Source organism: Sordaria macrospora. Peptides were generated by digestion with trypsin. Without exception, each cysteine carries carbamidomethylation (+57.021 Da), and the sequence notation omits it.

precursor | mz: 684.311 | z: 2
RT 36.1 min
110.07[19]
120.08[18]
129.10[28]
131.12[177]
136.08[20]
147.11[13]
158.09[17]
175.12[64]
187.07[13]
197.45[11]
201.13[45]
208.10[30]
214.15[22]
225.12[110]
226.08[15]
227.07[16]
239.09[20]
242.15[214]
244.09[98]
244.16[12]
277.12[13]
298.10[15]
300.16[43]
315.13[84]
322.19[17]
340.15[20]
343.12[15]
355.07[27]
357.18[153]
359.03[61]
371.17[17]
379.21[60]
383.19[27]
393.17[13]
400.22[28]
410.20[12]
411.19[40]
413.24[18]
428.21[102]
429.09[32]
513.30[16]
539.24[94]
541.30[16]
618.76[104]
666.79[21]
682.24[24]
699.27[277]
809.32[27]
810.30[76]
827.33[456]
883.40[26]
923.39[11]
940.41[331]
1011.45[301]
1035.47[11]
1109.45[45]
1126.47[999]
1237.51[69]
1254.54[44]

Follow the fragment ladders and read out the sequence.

For the precursor at m/z 684.311 in charge state 2+, the neutral mass is 1366.607 Da.

y fragments, read from the C-terminus, starting with one water and one proton (19.018):
y1 175.12: +156.10 = R
y2 322.19: +147.07 = F
y3 379.21: +57.02 = G
y4 539.24: +160.03 = C(+57.02)
y5 699.27: +160.03 = C(+57.02)
y6 827.33: +128.06 = Q
y7 940.41: +113.08 = L/I
y8 1011.45: +71.04 = A
y9 1126.47: +115.02 = D
y10 1254.54: +128.07 = Q
Difference between MH+ and the last y ion: 113.07 = L/I

The b-ion series, read from the N-terminus, with a start of 1.007 (one proton):
b2 242.15: +241.14 = a gap that could be L/I + Q
b3 357.18: +115.03 = D
b4 428.21: +71.03 = A
b5 541.30: +113.09 = L/I

It matches IQDALQCCGFR, which is 1366.612 Da by calculation. The masses do not tell L from I, so that choice is not read from the ladders.

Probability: 0.99
Ions assigned: 175.12 -> y1+ +R | 322.19 -> y2+ +F | 379.21 -> y3+ +G | 539.24 -> y4+ +C | 699.27 -> y5+ +C | 827.33 -> y6+ +Q | 940.41 -> y7+ +L | 1011.45 -> y8+ +A | 1126.47 -> y9+ +D | 1254.54 -> y10+ +Q | 242.15 -> b2+ +IQ | 357.18 -> b3+ +D | 428.21 -> b4+ +A | 541.30 -> b5+ +L | 158.09 -> y1-NH3+ | 682.24 -> y5-NH3+ | 810.30 -> y6-NH3+ | 1109.45 -> y9-NH3+ | 1237.51 -> y10-NH3+ | 618.76 -> y10-H2O++ | 225.12 -> b2-NH3+ | 340.15 -> b3-NH3+ | 410.20 -> b4-H2O+ | 411.19 -> b4-NH3+ | 214.15 -> a2+ | 400.22 -> a4+ | 513.30 -> a5+ | 187.07 -> DA internal | 244.09 -> QD internal | 300.16 -> DAL internal | 315.13 -> QDA internal | 120.08 -> imm(F)